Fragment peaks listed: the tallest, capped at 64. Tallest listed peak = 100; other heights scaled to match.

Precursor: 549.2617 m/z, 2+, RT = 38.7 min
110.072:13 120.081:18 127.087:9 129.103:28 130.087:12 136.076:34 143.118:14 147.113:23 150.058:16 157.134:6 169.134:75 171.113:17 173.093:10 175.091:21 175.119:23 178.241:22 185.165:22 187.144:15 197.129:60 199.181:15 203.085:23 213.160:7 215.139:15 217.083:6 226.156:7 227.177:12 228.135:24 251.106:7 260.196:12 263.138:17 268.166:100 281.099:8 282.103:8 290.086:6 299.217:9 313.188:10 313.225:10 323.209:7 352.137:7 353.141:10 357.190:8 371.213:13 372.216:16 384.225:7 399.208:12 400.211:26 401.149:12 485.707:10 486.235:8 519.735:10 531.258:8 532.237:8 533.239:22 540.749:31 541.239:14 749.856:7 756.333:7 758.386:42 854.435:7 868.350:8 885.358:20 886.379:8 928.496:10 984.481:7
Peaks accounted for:
mz,ion
147.113,y1 +K
756.333,y6
885.358,y7 +E
213.160,b2 +VI
129.103,y1-H2O
130.087,y1-NH3
868.350,y7-NH3
185.165,a2
540.749,precursor-NH3++
136.076,imm. Y
Top candidate: VIEYEDMAK
Conf.: 0.50

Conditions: Taxon: Moorella thermoacetica ATCC 39073. Recorded for this sample: strain: ATCC 39073. Cleavage enzyme: trypsin. Note that the data were acquired on Orbitrap Fusion Lumos with HCD fragmentation.